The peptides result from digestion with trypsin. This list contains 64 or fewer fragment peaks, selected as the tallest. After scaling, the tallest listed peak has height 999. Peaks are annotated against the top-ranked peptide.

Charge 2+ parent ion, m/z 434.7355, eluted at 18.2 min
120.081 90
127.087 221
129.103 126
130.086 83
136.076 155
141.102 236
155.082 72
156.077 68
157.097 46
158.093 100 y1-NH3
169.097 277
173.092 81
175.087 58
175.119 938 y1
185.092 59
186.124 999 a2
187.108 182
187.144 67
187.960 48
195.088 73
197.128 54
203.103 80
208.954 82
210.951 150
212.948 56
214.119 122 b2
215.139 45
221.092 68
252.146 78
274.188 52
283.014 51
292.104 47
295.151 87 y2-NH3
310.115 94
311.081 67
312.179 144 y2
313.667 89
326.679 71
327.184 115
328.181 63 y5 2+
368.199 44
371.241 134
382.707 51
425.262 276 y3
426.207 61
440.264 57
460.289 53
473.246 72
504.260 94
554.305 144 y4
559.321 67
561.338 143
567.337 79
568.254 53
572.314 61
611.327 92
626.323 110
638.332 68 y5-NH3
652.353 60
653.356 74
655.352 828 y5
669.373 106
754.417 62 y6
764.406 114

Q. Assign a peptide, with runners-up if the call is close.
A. NVTELHR (confidence 0.99)